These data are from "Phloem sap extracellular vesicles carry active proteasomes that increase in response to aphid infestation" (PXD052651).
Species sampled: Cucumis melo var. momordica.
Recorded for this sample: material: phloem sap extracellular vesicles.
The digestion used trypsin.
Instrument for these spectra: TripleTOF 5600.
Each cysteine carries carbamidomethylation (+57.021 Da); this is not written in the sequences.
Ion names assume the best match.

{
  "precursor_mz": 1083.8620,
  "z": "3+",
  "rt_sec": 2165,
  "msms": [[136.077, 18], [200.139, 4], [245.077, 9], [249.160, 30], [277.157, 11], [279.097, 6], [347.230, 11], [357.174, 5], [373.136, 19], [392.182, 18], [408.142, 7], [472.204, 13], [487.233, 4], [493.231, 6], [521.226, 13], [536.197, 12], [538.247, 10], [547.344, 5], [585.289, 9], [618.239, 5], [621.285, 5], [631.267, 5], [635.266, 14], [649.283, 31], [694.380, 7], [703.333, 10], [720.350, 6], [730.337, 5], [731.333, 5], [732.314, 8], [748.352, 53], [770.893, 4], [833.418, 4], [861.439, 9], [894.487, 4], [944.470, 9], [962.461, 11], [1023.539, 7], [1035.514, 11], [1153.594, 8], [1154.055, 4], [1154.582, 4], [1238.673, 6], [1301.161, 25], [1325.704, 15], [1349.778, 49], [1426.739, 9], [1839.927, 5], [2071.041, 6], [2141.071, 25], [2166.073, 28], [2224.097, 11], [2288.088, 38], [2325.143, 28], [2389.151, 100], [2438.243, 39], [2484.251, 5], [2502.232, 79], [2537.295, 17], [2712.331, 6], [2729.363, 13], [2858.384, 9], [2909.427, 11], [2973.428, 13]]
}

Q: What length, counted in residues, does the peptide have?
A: The peptide has 29 residues.

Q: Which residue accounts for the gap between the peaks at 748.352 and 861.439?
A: Spacing 113.087 -> leucine or isoleucine (L/I), residue mass 113.084.

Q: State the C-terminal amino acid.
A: It is lysine (K).

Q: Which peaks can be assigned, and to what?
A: 347.230 (y3+), 547.344 (y5+), 694.380 (y6+), 894.487 (y8+), 1023.539 (y9+), 1238.673 (y11+), 1325.704 (y12+), 1426.739 (y13+), 770.893 (y14++), 1839.927 (y17+), 1035.514 (y19++), 2141.071 (y20+), 2288.088 (y21+), 2389.151 (y22+), 2502.232 (y23+), 1301.161 (y24++), 2729.363 (y25+), 2858.384 (y26+), 2973.428 (y27+), 277.157 (b2+), 392.182 (b3+), 521.226 (b4+), 649.283 (b5+), 748.352 (b6+), 861.439 (b7+), 2224.097 (y21-CH4SO+), 2325.143 (y22-CH4SO+), 2438.243 (y23-CH4SO+), 2484.251 (y23-H2O+), 2537.295 (y24-CH4SO+), 2712.331 (y25-NH3+), 2909.427 (y27-CH4SO+), 631.267 (b5-H2O+), 730.337 (b6-H2O+), 731.333 (b6-NH3+), 944.470 (b8-H2O+), 249.160 (a2+), 493.231 (a4+), 621.285 (a5+), 245.077 (DE internal), 279.097 (YD internal), 357.174 (EQV internal), 373.136 (DEQ internal), 408.142 (YDE internal), 472.204 (DEQV internal), 536.197 (YDEQ internal), 136.077 (immonium Y)

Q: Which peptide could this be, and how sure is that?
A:
1. IYDEQVLTM(ox)ATEEAVNTSSKETVM(ox)TVSLK 0.99

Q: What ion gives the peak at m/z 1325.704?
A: That's y12+ at m/z 1325.704, in other words the last 12 residues (SSKETVMTVSLK), charge 1+.